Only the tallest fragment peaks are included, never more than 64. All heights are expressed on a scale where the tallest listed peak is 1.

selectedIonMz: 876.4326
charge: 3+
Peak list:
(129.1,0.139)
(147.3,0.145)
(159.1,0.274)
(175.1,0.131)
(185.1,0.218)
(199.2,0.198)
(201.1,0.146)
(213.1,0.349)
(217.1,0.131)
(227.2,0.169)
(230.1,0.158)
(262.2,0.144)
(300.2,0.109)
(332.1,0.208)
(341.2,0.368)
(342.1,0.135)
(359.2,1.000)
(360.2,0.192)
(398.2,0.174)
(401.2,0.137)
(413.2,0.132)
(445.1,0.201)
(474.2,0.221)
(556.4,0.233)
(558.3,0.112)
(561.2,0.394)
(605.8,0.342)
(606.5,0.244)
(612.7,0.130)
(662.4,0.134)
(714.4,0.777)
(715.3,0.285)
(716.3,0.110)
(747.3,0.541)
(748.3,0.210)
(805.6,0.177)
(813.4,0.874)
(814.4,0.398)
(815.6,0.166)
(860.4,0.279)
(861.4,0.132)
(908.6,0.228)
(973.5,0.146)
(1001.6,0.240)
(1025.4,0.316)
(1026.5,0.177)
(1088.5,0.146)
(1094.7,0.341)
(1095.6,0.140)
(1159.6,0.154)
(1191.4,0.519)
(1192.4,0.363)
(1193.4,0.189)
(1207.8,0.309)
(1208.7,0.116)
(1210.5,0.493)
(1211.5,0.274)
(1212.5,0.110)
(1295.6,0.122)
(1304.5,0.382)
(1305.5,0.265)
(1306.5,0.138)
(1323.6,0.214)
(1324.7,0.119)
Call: IMRPTDVPDQGLLCDLLWSDPDK
Estimated confidence: confident
Runners-up: none close
Mods: none
Monoisotopic mass: 2626.2771 Da
Error: -0.4 ppm
Intensity explained: 67%
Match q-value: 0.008
Order not fixed by the main ion series: I1-R3, P4-T5, P8-D9, Q10-G11, D22-K23
Fragment assignments:
262.2	y2
359.2	y3
474.2	y4
561.2	y5
747.3	y6
860.4	y7
973.5	y8
1088.5	y9
1191.4	y10
1304.5	y11
401.2	b3
201.1	b3^2
300.2	b5^2
714.4	b6
813.4	b7
1025.4	b9
1210.5	b11
605.8	b11^2
1323.6	b12
662.4	b12^2
129.1	y1-18
341.2	y3-18
227.2	b2-18
217.1	a2
159.1	imm(W)
360.2	y3 M+1
715.3	b6 M+1
748.3	y6 M+1
814.4	b7 M+1
861.4	y7 M+1
1026.5	b9 M+1
1192.4	y10 M+1
1211.5	b11 M+1
1305.5	y11 M+1
1324.7	b12 M+1

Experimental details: Sample origin: Homo sapiens. The proteins underwent trypsin digestion. Instrument: Orbitrap Fusion Lumos. Fragments were measured at unit resolution, so match them within 0.5 m/z.